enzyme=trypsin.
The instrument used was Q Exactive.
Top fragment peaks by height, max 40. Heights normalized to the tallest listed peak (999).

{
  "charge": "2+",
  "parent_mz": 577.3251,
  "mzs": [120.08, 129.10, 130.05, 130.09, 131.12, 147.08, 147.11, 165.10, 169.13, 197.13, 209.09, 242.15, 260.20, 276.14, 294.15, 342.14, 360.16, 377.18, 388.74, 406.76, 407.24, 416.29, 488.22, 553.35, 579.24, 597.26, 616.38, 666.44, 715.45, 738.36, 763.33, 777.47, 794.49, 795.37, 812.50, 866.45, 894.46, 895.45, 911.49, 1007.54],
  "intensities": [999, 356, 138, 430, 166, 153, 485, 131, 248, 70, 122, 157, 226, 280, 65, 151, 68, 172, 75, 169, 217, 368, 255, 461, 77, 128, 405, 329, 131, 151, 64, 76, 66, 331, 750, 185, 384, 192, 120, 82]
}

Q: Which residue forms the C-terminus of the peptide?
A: K, lysine.

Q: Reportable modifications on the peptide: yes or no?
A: Yes, record cyclisation to pyroglutamate on the N-terminus.

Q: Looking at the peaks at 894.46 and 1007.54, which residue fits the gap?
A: The observed gap, 113.08, agrees with the residue mass of leucine or isoleucine (L/I), 113.08.

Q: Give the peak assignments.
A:
147.11 y(1)
260.20 y(2)
416.29 y(4)
553.35 y(5)
666.44 y(6)
794.49 y(7)
360.16 b(3)
488.22 b(4)
738.36 b(6)
894.46 b(8)
1007.54 b(9)
129.10 y(1)-H2O
130.09 y(1)-NH3
777.47 y(7)-NH3
342.14 b(3)-H2O
866.45 a(8)
242.15 internal-QL
276.14 internal-FQ
294.15 internal-HGV
377.18 internal-TFQ
407.24 internal-LHGV
120.08 immonium F

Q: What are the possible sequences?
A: [-17.0265]-QTFQLHGVLK
Estimated confidence: 99%
Not ruled out: none

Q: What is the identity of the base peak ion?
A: Assignment for m/z 120.08: immonium F, i.e. the immonium ion of phenylalanine.

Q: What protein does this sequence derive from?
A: Assimilatory sulfite reductase (ferredoxin), chloroplastic (SIR, Q9LZ66), residues 168 to 177 (other genes whose proteins hold it: 1).